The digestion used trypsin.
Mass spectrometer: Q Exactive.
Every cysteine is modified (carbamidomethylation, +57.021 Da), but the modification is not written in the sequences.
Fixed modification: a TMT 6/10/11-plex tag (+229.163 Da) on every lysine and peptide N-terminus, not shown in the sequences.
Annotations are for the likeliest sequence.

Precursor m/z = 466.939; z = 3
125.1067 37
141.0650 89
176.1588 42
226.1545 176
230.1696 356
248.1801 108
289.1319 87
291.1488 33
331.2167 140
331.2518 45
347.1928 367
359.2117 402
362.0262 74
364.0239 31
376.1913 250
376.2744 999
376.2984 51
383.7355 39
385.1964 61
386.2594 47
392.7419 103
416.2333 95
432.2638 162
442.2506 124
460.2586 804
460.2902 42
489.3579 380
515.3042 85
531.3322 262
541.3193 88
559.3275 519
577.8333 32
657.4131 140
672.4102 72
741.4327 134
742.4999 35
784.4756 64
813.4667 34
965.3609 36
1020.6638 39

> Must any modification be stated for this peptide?
Yes, this peptide has phosphorylation on S5.

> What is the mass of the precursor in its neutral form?
Result 1397.795 Da; calc: (m/z − 1.00728) × 3.

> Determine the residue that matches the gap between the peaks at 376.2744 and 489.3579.
Here the gap is 113.0835, a match for leucine or isoleucine (L/I) with its residue mass of 113.0841.

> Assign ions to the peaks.
230.17: whole tag
331.22: a1
359.21: b1
376.27: y1
432.26: a2
442.25: b2-H2O
460.26: b2
489.36: y2
531.33: a3
541.32: b3-H2O
559.33: b3
672.41: b4
741.43: b5-H3PO4
742.50: y5-H3PO4

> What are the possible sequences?
ETVLS(ph)ALK
Reliability: 0.99

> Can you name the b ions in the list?
b1, b2, b3 and b4.

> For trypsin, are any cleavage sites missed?
None were missed.